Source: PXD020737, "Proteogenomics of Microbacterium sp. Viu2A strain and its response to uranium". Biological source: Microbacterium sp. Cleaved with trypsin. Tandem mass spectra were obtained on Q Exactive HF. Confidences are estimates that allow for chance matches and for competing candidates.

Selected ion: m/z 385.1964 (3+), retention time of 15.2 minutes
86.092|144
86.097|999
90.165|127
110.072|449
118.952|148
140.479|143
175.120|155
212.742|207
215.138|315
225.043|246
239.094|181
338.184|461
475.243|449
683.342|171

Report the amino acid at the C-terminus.
That is arginine (R).

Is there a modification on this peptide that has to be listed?
Modifications to report: none.

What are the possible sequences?
LEEVAHHYR
Est. probability: 99%
Also possible: nothing close

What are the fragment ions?
86.097 imm(L/I); 110.072 imm(H); 175.120 y1; 215.138 a2; 338.184 y2; 475.243 y3; 683.342 y5

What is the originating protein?
Coproporphyrin III ferrochelatase (cpfC, A0A147F6L8, Microbacterium testaceum), residues 68 to 76 (other genes whose proteins hold it: 4).

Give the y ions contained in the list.
y1, y2, y3 and y5.

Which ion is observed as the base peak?
For m/z 86.097, the assignment is imm(L/I): the immonium ion of leucine or isoleucine.

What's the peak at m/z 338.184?
m/z 338.184, ion y2, the last 2 residues (YR), charge 1+.